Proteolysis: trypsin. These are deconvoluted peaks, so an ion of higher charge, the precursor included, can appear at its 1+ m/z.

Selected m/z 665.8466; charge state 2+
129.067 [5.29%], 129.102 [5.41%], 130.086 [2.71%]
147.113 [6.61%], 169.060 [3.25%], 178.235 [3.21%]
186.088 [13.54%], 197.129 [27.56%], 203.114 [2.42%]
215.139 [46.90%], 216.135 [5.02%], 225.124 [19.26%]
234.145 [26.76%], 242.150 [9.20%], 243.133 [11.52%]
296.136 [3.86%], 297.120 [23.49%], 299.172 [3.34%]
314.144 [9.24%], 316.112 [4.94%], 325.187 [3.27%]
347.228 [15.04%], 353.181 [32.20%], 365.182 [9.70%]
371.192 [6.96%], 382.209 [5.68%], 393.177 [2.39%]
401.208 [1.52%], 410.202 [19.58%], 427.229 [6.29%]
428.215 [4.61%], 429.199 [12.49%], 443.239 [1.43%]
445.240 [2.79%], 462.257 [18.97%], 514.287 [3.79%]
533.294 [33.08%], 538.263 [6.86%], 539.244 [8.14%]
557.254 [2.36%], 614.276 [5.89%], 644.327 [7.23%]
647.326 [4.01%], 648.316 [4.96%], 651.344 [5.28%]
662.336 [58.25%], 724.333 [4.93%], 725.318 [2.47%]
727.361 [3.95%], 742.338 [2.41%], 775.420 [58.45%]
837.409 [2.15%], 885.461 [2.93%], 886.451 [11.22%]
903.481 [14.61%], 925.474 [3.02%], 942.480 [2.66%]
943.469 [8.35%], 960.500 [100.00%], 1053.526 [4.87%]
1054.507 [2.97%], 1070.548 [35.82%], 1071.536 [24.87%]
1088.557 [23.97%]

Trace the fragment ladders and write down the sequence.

For the precursor at m/z 665.8466 in charge state 2+, the neutral mass is 1329.679 Da.

y ladder, starting at 19.018 for water plus a proton, read from the C-terminus:
y1 147.113: +128.095 = K
y2 234.145: +87.032 = S
y3 347.228: +113.083 = L/I
y4 462.257: +115.029 = D
y5 533.294: +71.037 = A
y6 662.336: +129.042 = E
y7 775.420: +113.084 = L/I
y8 903.481: +128.061 = Q
y9 960.500: +57.019 = G
y10 1088.557: +128.057 = Q
Last y ion to MH+: 242.13 = a gap that fits E + L/I, or K + N (order open)

Starting from a proton (1.007), the b series reads from the N-terminus:
b2 243.133: +242.126 = a gap that fits E + L/I, or K + N (order open)
b3 371.192: +128.059 = Q
b4 428.215: +57.023 = G

Result: <242.126>QGQLEADLSK, incomplete where a mass is shown. Each L may be isoleucine.

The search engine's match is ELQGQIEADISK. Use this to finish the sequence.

- EL: calculated 242.127, observed 242.126
Total: 1329.678 Da calculated, 1329.679 Da from the precursor.

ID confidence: 0.99
Peak assignments:
  960.500 y9
  775.420 y7
  662.336 y6
  215.139 a2
  1070.548 y10-H2O
  533.294 y5
  353.181 b3-H2O
  234.145 y2
  1071.536 y10-NH3
  1088.557 y10
  410.202 b4-H2O
  225.124 b2-H2O
  462.257 y4
  347.228 y3
  903.481 y8
  186.088 int QG
  429.199 int IEAD
  243.133 b2
  886.451 y8-NH3
  314.144 int QGQ
  242.150 int LQ
  943.469 y9-NH3
  539.244 b5-NH3
  644.327 y6-H2O
  371.192 b3
  538.263 b5-H2O
  147.113 y1
  427.229 int LQGQ
  129.102 y1-H2O
  651.344 b6-H2O
  216.135 y2-H2O
  316.112 int EAD
  428.215 b4
  299.172 int LQG
  885.461 y8-H2O
  130.086 y1-NH3
  942.480 y9-H2O
  443.239 y8-H2O++